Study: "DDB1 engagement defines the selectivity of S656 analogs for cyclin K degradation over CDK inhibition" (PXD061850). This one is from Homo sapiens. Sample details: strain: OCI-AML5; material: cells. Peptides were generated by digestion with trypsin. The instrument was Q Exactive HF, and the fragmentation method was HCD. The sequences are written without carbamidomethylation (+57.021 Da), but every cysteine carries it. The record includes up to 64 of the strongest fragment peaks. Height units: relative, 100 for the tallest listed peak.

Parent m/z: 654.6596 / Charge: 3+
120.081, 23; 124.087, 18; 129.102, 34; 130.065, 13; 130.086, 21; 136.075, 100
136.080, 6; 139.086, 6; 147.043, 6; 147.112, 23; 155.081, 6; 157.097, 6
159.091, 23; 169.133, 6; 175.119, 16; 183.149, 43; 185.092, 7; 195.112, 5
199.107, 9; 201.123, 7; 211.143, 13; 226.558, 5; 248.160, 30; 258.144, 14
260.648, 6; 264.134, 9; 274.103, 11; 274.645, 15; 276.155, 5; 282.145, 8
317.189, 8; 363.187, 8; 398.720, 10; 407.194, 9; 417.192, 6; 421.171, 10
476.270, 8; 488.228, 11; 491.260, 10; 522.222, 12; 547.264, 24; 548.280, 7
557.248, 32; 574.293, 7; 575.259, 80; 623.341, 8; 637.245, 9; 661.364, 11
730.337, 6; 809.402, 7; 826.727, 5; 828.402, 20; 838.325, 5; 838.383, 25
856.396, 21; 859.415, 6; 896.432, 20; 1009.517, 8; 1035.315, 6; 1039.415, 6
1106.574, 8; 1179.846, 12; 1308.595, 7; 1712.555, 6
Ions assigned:
| m/z | ion |
|---|---|
| 147.112 | y1 |
| 248.160 | y2 |
| 363.187 | y3 |
| 476.270 | y4 |
| 623.341 | y5 |
| 809.402 | y7 |
| 896.432 | y8 |
| 1009.517 | y9 |
| 1106.574 | y10 |
| 417.192 | b3 |
| 488.228 | b4 |
| 575.259 | b5 |
| 856.396 | b8 |
| 129.102 | y1-H2O |
| 130.086 | y1-NH3 |
| 557.248 | b5-H2O |
| 838.383 | b8-H2O |
| 547.264 | a5 |
| 828.402 | a8 |
| 258.144 | LSG internal |
| 264.134 | SPP-H2O internal |
| 274.103 | SGE internal |
| 282.145 | SPP internal |
| 421.171 | SGEF internal |
| 120.081 | F immonium |
Peptide matches:
- REMASPPSPLSGEFLDTK (confidence 99%)
PTMs: none
Chemical formula: C85H136N22O29S
Precursor error: +0.3 ppm
Cleavages seen: 12 of 17
Measured neutral mass: 1960.957 Da
Order not fixed by the main ion series: R1-M3, P6-S8, G12-E13